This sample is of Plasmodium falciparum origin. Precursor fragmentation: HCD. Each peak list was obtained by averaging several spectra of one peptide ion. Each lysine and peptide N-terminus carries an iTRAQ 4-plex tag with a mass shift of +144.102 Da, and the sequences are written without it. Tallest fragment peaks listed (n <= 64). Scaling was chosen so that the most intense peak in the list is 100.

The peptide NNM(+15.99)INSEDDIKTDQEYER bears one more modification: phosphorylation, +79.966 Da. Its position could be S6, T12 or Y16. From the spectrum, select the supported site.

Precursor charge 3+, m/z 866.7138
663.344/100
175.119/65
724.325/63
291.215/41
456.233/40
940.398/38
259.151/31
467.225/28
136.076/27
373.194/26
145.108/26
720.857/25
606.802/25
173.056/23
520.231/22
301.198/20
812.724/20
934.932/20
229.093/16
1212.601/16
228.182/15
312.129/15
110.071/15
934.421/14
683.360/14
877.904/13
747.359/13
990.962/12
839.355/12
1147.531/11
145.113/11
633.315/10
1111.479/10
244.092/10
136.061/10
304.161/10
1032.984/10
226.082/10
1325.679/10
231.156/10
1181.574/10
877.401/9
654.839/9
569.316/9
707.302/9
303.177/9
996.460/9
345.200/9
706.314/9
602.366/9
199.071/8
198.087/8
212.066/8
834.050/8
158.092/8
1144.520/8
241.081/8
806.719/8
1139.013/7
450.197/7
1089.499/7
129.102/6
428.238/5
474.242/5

A modification at S6 accounts for y9++ at 663.344, y10++ at 720.857 and y7 at 940.398, whereas one at T12 does not. A fit to y9++ at 663.344, y5 at 724.325 and y7 at 940.398 is obtained with S6 and not with Y16. Modification site S6, peptide NNM(+15.99)INS(+79.97)EDDIKTDQEYER.

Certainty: 0.99
Peak assignments:
175.119: y1
304.161: y2
467.225: y3
724.325: y5
839.355: y6
940.398: y7
1212.601: y8
606.802: y8++
1325.679: y9
663.344: y9++
720.857: y10++
259.151: b1
373.194: b2
520.231: b3
633.315: b4
747.359: b5
158.092: y1-NH3
450.197: y3-NH3
706.314: y5-H2O
707.302: y5-NH3
877.401: y13-H3PO4++
934.421: y14-H3PO4++
990.962: y15-H3PO4++
456.233: b3-CH4SO
569.316: b4-CH4SO
683.360: b5-CH4SO
231.156: a1
345.200: a2
834.050: precursor-H3PO4+++
244.092: internal DQ
602.366: internal DIKT
136.076: immonium Y
145.108: cleaved tag
877.904: y13-H3PO4++ isotope
934.932: y14-H3PO4++ isotope